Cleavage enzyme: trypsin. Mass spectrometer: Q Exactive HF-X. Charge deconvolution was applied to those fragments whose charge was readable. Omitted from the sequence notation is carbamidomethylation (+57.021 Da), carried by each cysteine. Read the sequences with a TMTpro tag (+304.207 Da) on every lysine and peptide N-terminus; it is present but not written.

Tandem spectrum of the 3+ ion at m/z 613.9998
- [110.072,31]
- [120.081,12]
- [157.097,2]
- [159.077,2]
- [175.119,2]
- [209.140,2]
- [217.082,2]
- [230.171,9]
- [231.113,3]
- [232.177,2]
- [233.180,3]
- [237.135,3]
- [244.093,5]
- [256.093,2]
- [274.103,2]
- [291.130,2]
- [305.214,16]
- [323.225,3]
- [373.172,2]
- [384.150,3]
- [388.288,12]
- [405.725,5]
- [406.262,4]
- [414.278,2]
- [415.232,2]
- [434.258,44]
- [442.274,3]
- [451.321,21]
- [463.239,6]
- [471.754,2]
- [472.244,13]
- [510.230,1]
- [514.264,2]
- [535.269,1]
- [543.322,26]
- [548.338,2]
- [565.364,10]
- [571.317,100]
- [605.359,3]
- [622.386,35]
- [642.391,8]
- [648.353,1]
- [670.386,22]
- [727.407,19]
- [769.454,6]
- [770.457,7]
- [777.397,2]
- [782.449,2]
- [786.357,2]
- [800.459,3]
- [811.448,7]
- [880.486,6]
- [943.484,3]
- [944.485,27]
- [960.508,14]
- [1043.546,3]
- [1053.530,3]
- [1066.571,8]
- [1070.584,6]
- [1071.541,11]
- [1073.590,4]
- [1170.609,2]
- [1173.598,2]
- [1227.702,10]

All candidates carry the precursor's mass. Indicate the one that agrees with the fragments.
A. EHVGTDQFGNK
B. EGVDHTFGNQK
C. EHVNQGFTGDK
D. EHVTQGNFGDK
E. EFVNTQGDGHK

Answer A: EHVGTDQFGNK. b and y ions matched to peaks: 12 for A, 4 for B, 5 for C, 5 for D and 2 for E.

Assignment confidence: very strong, 99%
Peak assignments: [(571.32, "b(2)"), (434.26, "b(1)"), (622.39, "y(3)"), (110.07, "H immonium"), (543.32, "a(2)"), (670.39, "b(3)"), (451.32, "y(1)"), (727.41, "b(4)"), (305.21, "cleaved tag"), (472.24, "b(6) 2+"), (120.08, "F immonium"), (1071.54, "b(7)"), (565.36, "y(2)"), (642.39, "a(3)"), (769.45, "y(4)"), (880.49, "y(5)-NH3"), (463.24, "b(6)-H2O 2+"), (405.73, "b(5)-H2O 2+"), (244.09, "int(DQ)"), (406.26, "a(1)"), (943.48, "b(6)"), (605.36, "y(3)-NH3"), (1043.55, "a(7)"), (1053.53, "b(7)-H2O"), (237.14, "int(HV)"), (373.17, "int(VGTD)"), (256.09, "int(GTD-H2O)"), (209.14, "int(HV-CO)"), (159.08, "int(GT)"), (157.10, "int(VG)"), (217.08, "int(TD)"), (274.10, "int(GTD)"), (548.34, "y(2)-NH3"), (1170.61, "y(8)")]